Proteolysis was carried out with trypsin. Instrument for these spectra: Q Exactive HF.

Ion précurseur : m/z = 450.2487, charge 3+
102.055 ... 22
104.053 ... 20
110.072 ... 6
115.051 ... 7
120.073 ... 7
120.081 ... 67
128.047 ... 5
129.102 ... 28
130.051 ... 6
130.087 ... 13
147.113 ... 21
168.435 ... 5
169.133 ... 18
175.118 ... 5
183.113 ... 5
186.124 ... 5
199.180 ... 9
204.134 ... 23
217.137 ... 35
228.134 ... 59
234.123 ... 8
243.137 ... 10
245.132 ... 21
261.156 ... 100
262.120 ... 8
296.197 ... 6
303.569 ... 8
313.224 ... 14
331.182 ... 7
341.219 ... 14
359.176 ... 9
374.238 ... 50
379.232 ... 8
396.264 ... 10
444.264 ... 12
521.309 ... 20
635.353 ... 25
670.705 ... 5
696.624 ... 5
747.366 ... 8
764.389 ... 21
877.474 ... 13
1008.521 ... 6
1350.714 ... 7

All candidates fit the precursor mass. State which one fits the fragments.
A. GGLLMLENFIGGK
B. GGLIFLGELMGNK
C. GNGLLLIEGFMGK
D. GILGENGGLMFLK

A (GGLLMLENFIGGK). Matched ions (b and y): 12 for A, 6 for B, 2 for C and 4 for D.

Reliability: confident
Ion assignments: 147.113 y1; 204.134 y2; 261.156 y3; 374.238 y4; 521.309 y5; 635.353 y6; 764.389 y7; 877.474 y8; 1008.521 y9; 115.051 b2; 228.134 b3; 341.219 b4; 129.102 y1-18; 130.087 y1-17; 186.124 y2-18; 747.366 y7-17; 313.224 a4; 217.137 int. LM-28; 234.123 int. NF-28; 245.132 int. LM; 262.120 int. NF; 102.055 imm(E); 104.053 imm(M); 120.081 imm(F)